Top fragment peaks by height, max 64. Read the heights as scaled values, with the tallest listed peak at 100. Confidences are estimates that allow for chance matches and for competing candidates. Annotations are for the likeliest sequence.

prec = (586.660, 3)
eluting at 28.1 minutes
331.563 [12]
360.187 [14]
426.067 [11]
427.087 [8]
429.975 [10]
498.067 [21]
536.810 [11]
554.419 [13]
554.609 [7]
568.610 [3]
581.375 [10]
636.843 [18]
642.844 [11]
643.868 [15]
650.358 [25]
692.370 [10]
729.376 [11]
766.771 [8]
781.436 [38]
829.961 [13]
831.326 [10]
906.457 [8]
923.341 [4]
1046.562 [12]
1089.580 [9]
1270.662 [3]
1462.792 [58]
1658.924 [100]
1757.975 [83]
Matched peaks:
* 650.358 = y11 2+
* 781.436 = y13 2+
* 829.961 = y14 2+
* 1270.662 = b11
* 1462.792 = y12
* 1658.924 = y14
* 1757.975 = parent
Best hit: VPVYIDRPTTQIVEK
How sure: 90%
Modifications: none
Chemical formula: C80H132N20O24
Protein: Articulin (CCNA_00711, A0A0H3C5D9)
Residues: 64-78
Organism: Caulobacter vibrioides
Residues the ladder does not order: I5-Q11, I12-K15

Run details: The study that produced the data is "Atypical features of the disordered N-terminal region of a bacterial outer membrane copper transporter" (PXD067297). Species of origin: Caulobacter vibrioides NA1000. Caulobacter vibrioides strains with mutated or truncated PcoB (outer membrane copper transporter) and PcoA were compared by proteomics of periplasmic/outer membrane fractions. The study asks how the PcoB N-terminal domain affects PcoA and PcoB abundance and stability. Recorded for this sample: strain: NA1000; medium: PYE. The peptides come from proteins digested with trypsin. The data come from timsTOF Pro.